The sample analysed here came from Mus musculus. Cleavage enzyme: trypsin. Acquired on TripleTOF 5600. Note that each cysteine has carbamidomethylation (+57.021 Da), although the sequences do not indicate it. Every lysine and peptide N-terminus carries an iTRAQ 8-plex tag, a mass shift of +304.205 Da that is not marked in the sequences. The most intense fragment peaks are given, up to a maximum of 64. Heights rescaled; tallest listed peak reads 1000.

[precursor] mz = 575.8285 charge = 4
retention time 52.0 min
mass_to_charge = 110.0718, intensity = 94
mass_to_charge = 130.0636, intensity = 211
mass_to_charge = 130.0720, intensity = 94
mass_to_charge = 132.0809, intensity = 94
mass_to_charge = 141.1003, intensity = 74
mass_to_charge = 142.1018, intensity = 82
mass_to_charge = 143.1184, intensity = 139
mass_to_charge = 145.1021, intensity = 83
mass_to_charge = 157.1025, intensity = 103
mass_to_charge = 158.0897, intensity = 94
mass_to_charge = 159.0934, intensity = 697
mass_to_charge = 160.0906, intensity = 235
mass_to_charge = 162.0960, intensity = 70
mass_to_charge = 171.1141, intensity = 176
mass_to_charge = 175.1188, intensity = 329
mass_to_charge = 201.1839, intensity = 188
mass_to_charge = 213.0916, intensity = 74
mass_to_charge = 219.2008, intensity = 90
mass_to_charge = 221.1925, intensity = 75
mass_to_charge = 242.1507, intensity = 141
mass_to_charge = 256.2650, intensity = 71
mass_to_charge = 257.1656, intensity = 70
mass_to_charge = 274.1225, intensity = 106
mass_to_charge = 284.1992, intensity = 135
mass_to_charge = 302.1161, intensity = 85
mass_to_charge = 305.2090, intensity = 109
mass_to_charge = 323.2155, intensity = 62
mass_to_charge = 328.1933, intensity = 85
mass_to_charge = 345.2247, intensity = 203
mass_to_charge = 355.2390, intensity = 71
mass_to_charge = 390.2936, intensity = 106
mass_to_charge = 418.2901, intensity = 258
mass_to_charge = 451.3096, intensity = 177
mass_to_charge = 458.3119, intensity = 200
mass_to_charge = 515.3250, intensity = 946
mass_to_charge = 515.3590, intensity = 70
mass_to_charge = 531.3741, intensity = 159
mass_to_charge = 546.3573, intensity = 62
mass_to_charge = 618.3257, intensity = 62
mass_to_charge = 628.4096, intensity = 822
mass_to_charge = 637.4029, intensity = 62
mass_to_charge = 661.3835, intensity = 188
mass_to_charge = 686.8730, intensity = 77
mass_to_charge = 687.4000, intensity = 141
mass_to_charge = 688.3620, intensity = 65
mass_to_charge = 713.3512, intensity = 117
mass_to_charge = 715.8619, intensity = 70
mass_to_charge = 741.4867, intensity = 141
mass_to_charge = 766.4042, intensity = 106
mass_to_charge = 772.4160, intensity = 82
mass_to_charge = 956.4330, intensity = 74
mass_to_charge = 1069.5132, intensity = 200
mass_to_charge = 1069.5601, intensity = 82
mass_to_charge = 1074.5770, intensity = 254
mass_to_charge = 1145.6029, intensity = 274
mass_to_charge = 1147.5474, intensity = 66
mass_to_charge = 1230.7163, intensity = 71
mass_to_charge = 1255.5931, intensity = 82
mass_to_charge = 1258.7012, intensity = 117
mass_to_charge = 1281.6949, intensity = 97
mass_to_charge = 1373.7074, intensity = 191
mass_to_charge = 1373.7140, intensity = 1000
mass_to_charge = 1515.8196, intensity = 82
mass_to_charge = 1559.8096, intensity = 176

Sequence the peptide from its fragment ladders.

Precursor (4+) at m/z 575.8285: neutral mass 2299.285 Da.

y series read C-terminus first; origin at water plus a proton (19.018):
y1 175.1188: +156.1010 = R
y3 345.2247: +170.1059 = a mass that would fit A + V, or G + L/I
y4 458.3119: +113.0872 = L/I
y5 515.3250: +57.0131 = G
y6 628.4096: +113.0846 = L/I
y7 741.4867: +113.0771 = L/I
Gap from the last y ion to MH+: 1558.81 = an open gap

Take a proton (1.007) as the start and read the b series from the N-terminus:
b1 418.2901: +417.2828 = L/I with the terminal +304.21
b2 546.3573: +128.0672 = Q
b3 661.3835: +115.0262 = D
b? 1074.5770: +413.1935 = an open gap
b? 1145.6029: +71.0259 = A
b? 1258.7012: +113.0983 = L/I
b? 1373.7140: +115.0128 = D
b? 1559.8096: +186.0956 = W

Putting the steps together: LQD<gap 413.1935>ALDWLLGL<gap 170.1059>R. This is not a full sequence. Any L could be I.

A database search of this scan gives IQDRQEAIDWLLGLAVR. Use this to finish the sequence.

The gap of 413.1935 is RQE, calculated 413.202.
The gap of 170.1059 is AV, calculated 170.106.
Its calculated mass is 2299.296 Da, and the precursor gives 2299.285.

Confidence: near certain, 99%
Explained peaks: 175.1188 -> y1, 345.2247 -> y3, 458.3119 -> y4, 515.3250 -> y5, 628.4096 -> y6, 741.4867 -> y7, 418.2901 -> b1, 546.3573 -> b2, 661.3835 -> b3, 1074.5770 -> b6, 1145.6029 -> b7, 1258.7012 -> b8, 1373.7140 -> b9, 1559.8096 -> b10, 158.0897 -> y1-NH3, 257.1656 -> y2-NH3, 328.1933 -> y3-NH3, 390.2936 -> a1, 242.1507 -> int(GLA), 159.0934 -> imm(W), 305.2090 -> cleaved tag